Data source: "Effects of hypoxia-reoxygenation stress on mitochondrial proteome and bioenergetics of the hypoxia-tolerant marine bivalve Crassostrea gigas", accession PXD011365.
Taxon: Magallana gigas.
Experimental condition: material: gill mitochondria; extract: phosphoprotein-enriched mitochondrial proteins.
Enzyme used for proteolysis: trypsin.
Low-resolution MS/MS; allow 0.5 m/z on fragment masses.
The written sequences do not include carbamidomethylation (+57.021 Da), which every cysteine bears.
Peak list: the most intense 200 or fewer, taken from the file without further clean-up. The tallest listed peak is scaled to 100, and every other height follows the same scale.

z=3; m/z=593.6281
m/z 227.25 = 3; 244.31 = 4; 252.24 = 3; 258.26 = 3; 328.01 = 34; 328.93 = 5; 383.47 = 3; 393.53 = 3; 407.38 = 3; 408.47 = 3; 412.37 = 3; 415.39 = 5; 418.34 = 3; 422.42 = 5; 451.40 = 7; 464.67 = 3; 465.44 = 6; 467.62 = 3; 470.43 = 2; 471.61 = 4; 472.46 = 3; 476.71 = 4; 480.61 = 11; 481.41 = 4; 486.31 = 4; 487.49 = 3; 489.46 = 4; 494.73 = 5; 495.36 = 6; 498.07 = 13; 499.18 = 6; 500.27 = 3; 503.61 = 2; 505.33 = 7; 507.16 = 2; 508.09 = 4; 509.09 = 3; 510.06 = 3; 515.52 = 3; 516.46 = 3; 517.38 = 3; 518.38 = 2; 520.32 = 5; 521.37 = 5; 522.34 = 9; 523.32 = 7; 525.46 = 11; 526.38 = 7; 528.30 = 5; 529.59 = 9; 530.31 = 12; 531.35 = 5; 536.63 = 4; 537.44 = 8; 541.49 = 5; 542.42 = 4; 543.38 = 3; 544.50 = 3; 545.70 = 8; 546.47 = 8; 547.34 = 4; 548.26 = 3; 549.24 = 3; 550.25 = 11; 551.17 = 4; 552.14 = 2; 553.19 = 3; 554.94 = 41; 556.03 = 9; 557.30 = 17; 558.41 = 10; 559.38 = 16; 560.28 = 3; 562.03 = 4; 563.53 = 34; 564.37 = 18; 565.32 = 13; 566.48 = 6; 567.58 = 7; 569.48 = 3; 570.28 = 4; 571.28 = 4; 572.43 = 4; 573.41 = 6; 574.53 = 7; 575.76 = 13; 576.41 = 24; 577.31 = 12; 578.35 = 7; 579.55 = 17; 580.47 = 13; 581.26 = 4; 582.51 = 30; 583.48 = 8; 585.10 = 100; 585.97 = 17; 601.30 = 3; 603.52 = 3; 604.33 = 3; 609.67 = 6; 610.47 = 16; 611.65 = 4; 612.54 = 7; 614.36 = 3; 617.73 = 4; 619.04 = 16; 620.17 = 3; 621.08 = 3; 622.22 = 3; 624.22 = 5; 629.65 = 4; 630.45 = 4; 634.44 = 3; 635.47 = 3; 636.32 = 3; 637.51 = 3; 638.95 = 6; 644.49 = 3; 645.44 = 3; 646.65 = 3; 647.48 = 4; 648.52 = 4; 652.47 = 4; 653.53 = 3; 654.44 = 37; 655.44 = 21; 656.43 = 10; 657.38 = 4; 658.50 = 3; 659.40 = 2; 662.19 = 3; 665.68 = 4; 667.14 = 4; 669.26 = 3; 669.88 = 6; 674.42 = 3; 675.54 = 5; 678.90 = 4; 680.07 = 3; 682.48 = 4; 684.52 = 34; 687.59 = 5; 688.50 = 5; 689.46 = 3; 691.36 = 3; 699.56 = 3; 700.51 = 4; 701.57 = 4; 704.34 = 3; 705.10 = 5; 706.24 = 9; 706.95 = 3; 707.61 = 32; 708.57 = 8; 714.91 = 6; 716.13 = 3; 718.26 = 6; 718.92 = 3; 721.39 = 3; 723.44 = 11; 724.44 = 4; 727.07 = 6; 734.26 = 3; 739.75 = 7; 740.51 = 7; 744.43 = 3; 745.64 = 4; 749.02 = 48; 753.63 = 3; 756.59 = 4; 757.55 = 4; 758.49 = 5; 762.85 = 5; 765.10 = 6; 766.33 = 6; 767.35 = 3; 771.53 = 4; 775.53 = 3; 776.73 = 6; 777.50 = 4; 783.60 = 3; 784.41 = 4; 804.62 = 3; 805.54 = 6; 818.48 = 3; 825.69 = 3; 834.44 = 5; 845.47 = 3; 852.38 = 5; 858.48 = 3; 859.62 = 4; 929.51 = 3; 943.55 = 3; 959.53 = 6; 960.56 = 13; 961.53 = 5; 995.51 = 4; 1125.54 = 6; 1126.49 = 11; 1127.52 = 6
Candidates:
  IIHQCLNDMPPGEVR: very high, 98%
Elemental formula: C75H123N23O23S2; Calculated mass: 1777.8604 Da; Matched intensity: 11%; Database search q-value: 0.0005; Order not fixed by the main ion series: H3-D8, P11-R15
Peak labels: 227.25 is b2+, 328.01 is y6++, 498.07 is b8++, 557.30 is y5+, 563.53 is b9++, 654.44 is y6+, 655.44 is y6+ M+1, 1125.54 is b9+